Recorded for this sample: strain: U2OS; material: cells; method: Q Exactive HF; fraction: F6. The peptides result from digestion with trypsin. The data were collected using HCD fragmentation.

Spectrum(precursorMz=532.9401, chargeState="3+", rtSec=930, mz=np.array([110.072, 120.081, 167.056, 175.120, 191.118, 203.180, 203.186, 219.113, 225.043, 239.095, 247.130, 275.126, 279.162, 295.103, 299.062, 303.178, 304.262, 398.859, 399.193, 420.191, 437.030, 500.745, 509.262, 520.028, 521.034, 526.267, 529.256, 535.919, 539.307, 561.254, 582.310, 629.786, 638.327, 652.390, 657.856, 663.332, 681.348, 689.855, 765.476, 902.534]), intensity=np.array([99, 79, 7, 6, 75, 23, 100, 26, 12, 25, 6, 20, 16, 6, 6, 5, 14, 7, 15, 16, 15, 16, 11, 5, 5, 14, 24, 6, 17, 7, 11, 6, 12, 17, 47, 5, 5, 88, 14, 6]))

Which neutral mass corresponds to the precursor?
Take the m/z, subtract 1.00728, multiply what remains by 3, and you get 1595.798 Da.

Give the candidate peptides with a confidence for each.
AFSQNM[+15.9949]HLIVHQR
Reliability: very strong
Alternatives: none close

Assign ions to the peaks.
- 110.072: imm H
- 120.081: imm F
- 175.120: y1
- 191.118: a2
- 219.113: b2
- 303.178: y2
- 509.262: y12³⁺
- 539.307: y4
- 582.310: y9²⁺
- 652.390: y5
- 657.856: y11-CH4SO²⁺
- 681.348: y11-NH3²⁺
- 689.855: y11²⁺
- 765.476: y6
- 902.534: y7